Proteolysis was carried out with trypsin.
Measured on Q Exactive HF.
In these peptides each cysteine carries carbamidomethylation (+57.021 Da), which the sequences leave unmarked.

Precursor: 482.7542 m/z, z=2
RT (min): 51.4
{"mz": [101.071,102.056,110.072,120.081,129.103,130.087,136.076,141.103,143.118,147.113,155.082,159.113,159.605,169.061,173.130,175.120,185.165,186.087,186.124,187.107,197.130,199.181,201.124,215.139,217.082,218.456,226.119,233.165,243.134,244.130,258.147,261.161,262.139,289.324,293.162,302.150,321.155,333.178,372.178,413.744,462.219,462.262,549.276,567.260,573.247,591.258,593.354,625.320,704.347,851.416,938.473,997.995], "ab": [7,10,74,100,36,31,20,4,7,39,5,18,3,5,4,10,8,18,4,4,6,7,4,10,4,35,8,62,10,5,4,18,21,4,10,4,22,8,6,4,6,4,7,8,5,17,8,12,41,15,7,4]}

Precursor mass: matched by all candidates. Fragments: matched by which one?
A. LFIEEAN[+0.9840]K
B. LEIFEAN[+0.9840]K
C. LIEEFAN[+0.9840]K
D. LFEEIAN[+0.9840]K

A

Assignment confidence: confident
Annotated peaks: {"102.056": "immonium E", "120.081": "immonium F", "129.103": "y1-H2O", "130.087": "y1-NH3", "147.113": "y1", "215.139": "int IE-CO", "233.165": "a2", "243.134": "int IE", "244.130": "y2-H2O", "261.161": "b2", "262.139": "y2", "333.178": "y3", "372.178": "int IEE", "462.219": "y4", "573.247": "y5-H2O", "591.258": "y5", "704.347": "y6", "851.416": "y7"}